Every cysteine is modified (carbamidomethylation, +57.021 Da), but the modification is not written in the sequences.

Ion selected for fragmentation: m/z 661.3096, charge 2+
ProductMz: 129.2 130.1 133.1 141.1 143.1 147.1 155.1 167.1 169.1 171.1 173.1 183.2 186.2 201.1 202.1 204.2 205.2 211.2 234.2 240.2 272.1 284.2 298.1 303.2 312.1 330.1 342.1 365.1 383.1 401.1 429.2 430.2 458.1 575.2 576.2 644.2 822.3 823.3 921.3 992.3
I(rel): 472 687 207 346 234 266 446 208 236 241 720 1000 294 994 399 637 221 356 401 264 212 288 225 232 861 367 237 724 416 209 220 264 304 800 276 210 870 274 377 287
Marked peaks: y_1 (147.1); y_2 (234.2); y_3 (365.1); y_5 (575.2); y_7 (822.3); y_8 (921.3); y_9 (992.3); b_2 (201.1); b_3 (330.1); b_4 (401.1); y_6-H2O (644.2); b_3-H2O (312.1); b_4-H2O (383.1); a_2 (173.1); y_5 M+1 (576.2); y_7 M+1 (823.3)
Proposed sequence: EAEAVCSPIMSK, probability 99%
Molecular formula: C54H92N14O20S2
Precursor mass error: -0.5 ppm
Explained intensity: 49%
Bond coverage: 8 of 11
Measured neutral mass: 1320.605 Da
Residues whose order the peaks leave open: E1-A2, C6-S7, P8-I9

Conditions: The sample was prepared from Plasmodium berghei anka. Fragments were measured at unit resolution, so match them within 0.5 m/z.